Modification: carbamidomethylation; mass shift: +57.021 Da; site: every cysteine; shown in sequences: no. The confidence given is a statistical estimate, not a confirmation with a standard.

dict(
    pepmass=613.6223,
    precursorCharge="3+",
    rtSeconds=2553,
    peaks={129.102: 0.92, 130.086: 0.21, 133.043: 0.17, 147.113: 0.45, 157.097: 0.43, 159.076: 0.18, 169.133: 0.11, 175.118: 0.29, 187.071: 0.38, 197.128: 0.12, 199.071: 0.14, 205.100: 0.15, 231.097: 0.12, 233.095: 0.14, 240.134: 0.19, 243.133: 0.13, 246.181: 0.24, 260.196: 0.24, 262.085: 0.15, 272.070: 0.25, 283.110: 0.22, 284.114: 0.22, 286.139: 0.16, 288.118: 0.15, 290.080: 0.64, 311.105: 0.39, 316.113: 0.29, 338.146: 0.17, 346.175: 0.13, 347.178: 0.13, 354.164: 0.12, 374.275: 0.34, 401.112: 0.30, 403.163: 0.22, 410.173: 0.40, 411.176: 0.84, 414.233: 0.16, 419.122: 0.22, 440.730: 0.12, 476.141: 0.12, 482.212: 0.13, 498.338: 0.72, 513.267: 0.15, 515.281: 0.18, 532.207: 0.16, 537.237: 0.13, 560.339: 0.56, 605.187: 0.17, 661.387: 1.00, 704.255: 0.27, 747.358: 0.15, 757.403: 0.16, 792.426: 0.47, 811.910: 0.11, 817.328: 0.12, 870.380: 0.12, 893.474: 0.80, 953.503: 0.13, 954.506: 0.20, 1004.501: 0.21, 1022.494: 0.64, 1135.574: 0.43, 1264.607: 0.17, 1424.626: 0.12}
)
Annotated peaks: 147.113 -> y1 +K, 246.181 -> y2 +V, 374.275 -> y3 +K, 560.339 -> y5 +GE, 661.387 -> y6 +T, 792.426 -> y7 +M, 893.474 -> y8 +T, 157.097 -> b2 +VG, 286.139 -> b3 +E, 704.255 -> b6 +ECE, 130.086 -> y1-NH3, 1004.501 -> y9-H2O, 129.102 -> a2, 288.118 -> int TGE, 316.113 -> int GEE, 401.112 -> int EEC-H2O, 403.163 -> int CEL, 414.233 -> int GEKV, 419.122 -> int EEC, 476.141 -> int GEEC, 532.207 -> int ECEL, 133.043 -> immonium C(cam)
Peptide matches:
  VGEECELETMTGEKVK (prob. 99%)
Mods: only the fixed ones; Intensity explained: 44%; Bonds covered: 10 of 15; Protein match: Fatty acid-binding protein, liver (FABP1, P07148); Species: Homo sapiens; Measured neutral mass: 1837.845 Da

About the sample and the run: This one is from Homo sapiens. Sample conditions: clinical group: histologically normal; time: fetal; material: liver; extract: basic reversed-phase peptide fractionation; method: basic reversed-phase fractionation, LTQ Orbitrap Elite; fraction: 06. Fragmentation mode: HCD.